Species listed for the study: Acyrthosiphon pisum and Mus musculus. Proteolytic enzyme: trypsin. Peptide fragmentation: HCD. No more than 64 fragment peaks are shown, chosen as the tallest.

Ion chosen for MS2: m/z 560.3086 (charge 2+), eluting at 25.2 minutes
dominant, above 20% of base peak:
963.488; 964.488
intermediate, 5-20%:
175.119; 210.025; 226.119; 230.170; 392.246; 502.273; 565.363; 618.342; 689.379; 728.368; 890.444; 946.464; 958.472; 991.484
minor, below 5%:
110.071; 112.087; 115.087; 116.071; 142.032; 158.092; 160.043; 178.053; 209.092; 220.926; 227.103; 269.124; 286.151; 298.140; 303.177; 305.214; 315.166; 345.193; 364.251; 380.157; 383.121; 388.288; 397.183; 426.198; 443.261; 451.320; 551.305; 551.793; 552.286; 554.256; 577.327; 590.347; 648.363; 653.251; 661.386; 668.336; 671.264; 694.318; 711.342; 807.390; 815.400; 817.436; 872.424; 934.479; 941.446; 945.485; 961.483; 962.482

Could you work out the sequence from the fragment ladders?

The precursor is at m/z 560.3086, its charge is 2+, and its neutral mass is 1118.603 Da.

The y series goes from the C-terminus, and its starting value is water plus a proton (19.018):
y1 175.119: +156.101 = R
y2 303.177: +128.058 = Q
y4 502.273: +199.096 = a gap consistent with A + Q
y6 728.368: +226.095 = a gap consistent with E + P
From the last y ion to the whole peptide (MH+): 391.24 = S with the terminal +304.21

The b series goes from the N-terminus, and its starting value is a proton (1.007):
b1 392.246: +391.239 = S with the terminal +304.21
b3 618.342: +226.096 = a gap consistent with E + P
b4 689.379: +71.037 = A
b5 817.436: +128.057 = Q
From the final b ion to the full peptide (MH+, water subtracted): 284.16 = a gap consistent with Q + R

Sequence with mass gaps: [TMTpro]-S<226.096>AQQR.

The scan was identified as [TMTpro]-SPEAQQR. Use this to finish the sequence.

226.096 = PE (calculated 226.095)
Whole peptide: calculated 1118.600 Da, measured 1118.603.

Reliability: 0.99
Explained peaks: 112.087 (imm R-17), 158.092 (y1-17), 175.119 (y1), 286.151 (y2-17), 298.140 (internal-PEA), 303.177 (y2), 305.214 (intact tag), 364.251 (a1), 392.246 (b1), 426.198 (internal-PEAQ), 502.273 (y4), 551.305 (precursor-18^2+), 551.793 (precursor-17^2+), 554.256 (internal-PEAQQ), 590.347 (a3), 618.342 (b3), 661.386 (a4), 689.379 (b4), 711.342 (y6-17), 728.368 (y6), 817.436 (b5)